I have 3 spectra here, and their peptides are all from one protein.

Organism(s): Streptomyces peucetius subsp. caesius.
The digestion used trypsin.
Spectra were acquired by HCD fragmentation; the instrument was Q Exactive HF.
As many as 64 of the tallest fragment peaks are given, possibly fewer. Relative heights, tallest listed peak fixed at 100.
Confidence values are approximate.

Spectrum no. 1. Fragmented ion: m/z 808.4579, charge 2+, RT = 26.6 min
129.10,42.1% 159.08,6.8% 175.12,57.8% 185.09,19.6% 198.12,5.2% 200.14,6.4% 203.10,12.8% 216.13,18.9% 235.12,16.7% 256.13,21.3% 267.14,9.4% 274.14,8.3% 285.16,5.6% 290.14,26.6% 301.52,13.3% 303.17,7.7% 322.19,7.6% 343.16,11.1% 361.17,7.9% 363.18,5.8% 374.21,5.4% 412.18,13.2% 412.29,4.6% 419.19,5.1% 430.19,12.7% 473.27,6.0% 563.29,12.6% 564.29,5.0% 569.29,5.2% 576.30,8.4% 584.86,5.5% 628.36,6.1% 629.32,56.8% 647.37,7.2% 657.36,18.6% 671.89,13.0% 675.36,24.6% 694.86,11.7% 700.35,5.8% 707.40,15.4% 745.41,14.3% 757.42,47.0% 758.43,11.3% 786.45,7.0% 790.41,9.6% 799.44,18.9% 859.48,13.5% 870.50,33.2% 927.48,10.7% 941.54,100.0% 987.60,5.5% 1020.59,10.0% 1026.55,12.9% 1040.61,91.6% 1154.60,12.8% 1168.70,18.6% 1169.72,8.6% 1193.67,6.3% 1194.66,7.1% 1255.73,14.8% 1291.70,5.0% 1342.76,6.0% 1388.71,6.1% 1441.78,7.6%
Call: TTASSKVAIKPLEDR [almost certain]
Fragment assignments: 159.08 = internal-AS, 175.12 = y_1, 185.09 = b_2-H2O, 198.12 = internal-SK-H2O, 203.10 = b_2, 216.13 = internal-SK, 256.13 = b_3-H2O, 274.14 = b_3, 285.16 = internal-SSK-H2O, 290.14 = y_2, 303.17 = internal-SSK, 343.16 = b_4-H2O, 361.17 = b_4, 412.29 = internal-KVAI, 419.19 = y_3, 430.19 = b_5-H2O, 576.30 = b_6, 584.86 = y_10(2+), 628.36 = y_11(2+), 629.32 = y_5, 647.37 = a_7, 657.36 = b_7-H2O, 671.89 = y_12(2+), 675.36 = b_7, 707.40 = y_13(2+), 757.42 = y_6, 799.44 = prec-H2O(2+), 859.48 = b_9, 870.50 = y_7, 941.54 = y_8, 1040.61 = y_9, 1168.70 = y_10, 1255.73 = y_11, 1342.76 = y_12, 1441.78 = b_14

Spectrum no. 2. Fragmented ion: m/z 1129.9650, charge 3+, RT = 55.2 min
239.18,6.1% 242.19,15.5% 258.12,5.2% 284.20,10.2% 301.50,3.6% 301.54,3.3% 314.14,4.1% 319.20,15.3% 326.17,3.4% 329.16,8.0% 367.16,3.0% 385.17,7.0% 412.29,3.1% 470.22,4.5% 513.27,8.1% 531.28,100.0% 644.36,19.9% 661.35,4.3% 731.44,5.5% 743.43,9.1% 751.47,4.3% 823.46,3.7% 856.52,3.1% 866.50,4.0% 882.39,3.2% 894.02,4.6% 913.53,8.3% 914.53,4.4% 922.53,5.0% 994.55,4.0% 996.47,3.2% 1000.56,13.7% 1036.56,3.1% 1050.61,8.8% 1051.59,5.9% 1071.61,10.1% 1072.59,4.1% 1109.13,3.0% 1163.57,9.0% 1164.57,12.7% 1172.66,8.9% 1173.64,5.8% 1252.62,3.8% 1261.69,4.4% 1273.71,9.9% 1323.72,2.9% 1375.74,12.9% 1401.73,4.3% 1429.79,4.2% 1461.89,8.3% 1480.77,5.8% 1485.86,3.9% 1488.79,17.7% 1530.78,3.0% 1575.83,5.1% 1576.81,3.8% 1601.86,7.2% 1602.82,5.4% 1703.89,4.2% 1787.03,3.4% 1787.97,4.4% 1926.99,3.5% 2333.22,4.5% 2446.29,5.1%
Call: VAIKPLEDRIVVQPLDAEQTTASGLVIPDTAK [almost certain]
Fragment assignments: 242.19 = internal-IK, 284.20 = b_3, 314.14 = internal-PDT, 319.20 = y_3, 326.17 = internal-PLD, 385.17 = internal-PDTA, 412.29 = b_4, 513.27 = y_5-H2O, 531.28 = y_5, 644.36 = y_6, 731.44 = b_13(2+), 743.43 = y_7, 751.47 = b_7, 856.52 = y_8, 866.50 = b_8, 894.02 = b_16(2+), 913.53 = y_9, 1000.56 = y_10, 1071.61 = y_11, 1172.66 = y_12, 1261.69 = y_24(2+), 1273.71 = y_13, 1401.73 = y_14, 1461.89 = b_13, 1488.79 = y_28(2+), 1530.78 = y_15, 1601.86 = y_16, 1787.03 = b_16, 1926.99 = y_19

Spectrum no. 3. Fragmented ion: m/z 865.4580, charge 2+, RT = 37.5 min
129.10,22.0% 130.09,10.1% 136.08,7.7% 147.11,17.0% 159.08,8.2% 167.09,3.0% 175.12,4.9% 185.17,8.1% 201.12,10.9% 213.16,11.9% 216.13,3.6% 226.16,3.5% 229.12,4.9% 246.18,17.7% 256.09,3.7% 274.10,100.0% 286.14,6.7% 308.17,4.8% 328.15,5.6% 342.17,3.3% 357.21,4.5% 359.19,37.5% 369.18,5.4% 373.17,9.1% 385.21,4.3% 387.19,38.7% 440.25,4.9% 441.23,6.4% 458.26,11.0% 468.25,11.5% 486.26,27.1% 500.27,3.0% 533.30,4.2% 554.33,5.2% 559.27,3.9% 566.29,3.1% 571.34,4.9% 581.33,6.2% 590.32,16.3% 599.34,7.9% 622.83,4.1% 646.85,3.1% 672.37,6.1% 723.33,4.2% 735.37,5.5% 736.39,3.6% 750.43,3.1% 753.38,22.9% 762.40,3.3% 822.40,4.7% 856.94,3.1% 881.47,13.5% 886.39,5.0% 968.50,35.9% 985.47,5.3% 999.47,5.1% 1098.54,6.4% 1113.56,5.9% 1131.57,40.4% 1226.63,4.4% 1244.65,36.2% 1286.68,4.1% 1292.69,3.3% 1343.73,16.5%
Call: TGDIVLYSKYGGTEVK [almost certain]
Fragment assignments: 129.10 = y_1-H2O, 130.09 = y_1-NH3, 136.08 = imm(Y), 147.11 = y_1, 159.08 = b_2, 185.17 = internal-IV-CO, 201.12 = internal-DI-CO, 213.16 = internal-IV, 216.13 = internal-SK, 229.12 = internal-DI, 246.18 = y_2, 256.09 = b_3-H2O, 274.10 = b_3, 286.14 = internal-GDI, 357.21 = y_3-H2O, 359.19 = a_4, 369.18 = b_4-H2O, 385.21 = internal-GDIV, 387.19 = b_4, 458.26 = y_4-H2O, 468.25 = b_5-H2O, 486.26 = b_5, 533.30 = y_5, 566.29 = y_10(2+), 571.34 = a_6, 581.33 = b_6-H2O, 590.32 = y_6, 599.34 = b_6, 622.83 = y_11(2+), 672.37 = y_12(2+), 735.37 = y_7-H2O, 753.38 = y_7, 762.40 = b_7, 856.94 = prec-NH3(2+), 881.47 = y_8, 968.50 = y_9, 1113.56 = y_10-H2O, 1131.57 = y_10, 1244.65 = y_11, 1343.73 = y_12

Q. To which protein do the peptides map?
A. Co-chaperonin GroES (groES, A0ABY6IA13).

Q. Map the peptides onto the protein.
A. TTASSKVAIKPLEDR (2-16), VAIKPLEDRIVVQPLDAEQTTASGLVIPDTAK (8-39), TGDIVLYSKYGGTEVK (67-82).

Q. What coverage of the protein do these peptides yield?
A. 53% coverage, from 54 of 102 residues.